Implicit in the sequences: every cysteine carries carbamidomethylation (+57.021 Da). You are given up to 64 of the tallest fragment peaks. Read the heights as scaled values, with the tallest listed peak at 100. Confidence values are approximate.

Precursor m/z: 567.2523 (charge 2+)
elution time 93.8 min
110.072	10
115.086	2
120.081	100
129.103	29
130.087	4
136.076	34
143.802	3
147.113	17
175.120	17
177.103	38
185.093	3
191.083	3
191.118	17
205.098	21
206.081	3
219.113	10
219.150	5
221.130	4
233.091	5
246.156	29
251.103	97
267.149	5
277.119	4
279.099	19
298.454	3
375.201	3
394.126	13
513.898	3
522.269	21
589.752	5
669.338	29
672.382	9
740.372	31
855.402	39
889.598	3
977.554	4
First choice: DYDAFFEAR (0.99)
PTMs: none; Chemical formula: C52H68N12O17; Monoisotopic mass: 1132.4825 Da; Mass error: +6.6 ppm; Measured neutral mass: 1132.490 Da
Fragment annotation: 120.081 is F immonium, 251.103 is a2, 855.402 is y7, 136.076 is Y immonium, 740.372 is y6, 669.338 is y5, 246.156 is y2, 522.269 is y4, 279.099 is b2, 175.120 is y1, 191.118 is int(AF-CO), 394.126 is b3, 219.113 is int(AF), 277.119 is int(FE), 375.201 is y3

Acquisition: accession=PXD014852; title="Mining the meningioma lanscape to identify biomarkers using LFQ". The sample under study is from Homo sapiens. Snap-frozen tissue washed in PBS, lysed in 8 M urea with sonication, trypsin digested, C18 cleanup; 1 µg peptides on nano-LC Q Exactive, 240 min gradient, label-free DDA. Digestion: trypsin. Mass spectrometer Q Exactive, fragmentation HCD.